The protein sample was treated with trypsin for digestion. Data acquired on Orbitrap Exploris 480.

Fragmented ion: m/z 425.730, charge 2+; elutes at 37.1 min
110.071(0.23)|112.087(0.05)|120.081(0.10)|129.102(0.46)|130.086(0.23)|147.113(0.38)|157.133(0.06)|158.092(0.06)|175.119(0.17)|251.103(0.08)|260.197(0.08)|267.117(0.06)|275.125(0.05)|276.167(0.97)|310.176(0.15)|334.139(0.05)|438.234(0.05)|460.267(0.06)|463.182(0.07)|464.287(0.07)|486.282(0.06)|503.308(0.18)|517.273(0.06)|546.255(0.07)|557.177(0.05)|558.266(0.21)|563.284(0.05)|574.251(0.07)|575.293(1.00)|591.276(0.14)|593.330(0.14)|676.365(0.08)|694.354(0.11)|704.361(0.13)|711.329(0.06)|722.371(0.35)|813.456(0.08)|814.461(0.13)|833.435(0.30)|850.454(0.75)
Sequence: RFGVDTR - fairly confident
Chemical formula: C36H59N13O11 | Theoretical neutral mass: 849.4457 Da
Assignments:
- 112.09: R-NH3 immonium
- 120.08: F immonium
- 158.09: y1-NH3
- 175.12: y1
- 276.17: y2
- 460.27: b4
- 558.27: b5-NH3
- 575.29: b5
- 694.35: y6
- 850.45: precursor